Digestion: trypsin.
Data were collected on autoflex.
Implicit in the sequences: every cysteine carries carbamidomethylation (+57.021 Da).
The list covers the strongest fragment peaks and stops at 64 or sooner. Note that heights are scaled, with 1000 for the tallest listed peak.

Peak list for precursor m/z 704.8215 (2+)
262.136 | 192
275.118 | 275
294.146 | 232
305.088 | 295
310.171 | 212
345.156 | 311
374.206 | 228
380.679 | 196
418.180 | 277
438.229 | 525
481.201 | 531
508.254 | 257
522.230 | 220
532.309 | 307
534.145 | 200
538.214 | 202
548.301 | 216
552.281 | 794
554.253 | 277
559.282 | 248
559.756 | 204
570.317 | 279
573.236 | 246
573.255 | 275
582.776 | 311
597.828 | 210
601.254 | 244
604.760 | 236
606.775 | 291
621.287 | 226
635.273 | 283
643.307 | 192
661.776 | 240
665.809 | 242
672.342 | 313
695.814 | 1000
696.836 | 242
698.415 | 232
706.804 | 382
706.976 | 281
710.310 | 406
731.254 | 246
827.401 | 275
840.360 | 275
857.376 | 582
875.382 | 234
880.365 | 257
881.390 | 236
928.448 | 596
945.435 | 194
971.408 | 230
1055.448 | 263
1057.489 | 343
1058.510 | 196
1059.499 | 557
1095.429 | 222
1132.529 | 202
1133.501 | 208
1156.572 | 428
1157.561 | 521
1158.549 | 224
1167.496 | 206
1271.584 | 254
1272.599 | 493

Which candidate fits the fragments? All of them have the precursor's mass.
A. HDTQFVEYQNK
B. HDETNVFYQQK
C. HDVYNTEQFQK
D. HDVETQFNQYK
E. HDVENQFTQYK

HDVETQFNQYK, choice D. Matches among the b and y ions: 4 for A, 2 for B, 3 for C, 12 for D and 8 for E.

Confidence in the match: 0.99
Annotation: 310.17: y2 | 438.23: y3 | 481.20: b4 | 552.28: y4 | 695.81: p-H2O 2+ | 710.31: b6 | 827.40: y6 | 840.36: b7-NH3 | 857.38: b7 | 928.45: y7 | 971.41: b8 | 1057.49: y8 | 1156.57: y9 | 1271.58: y10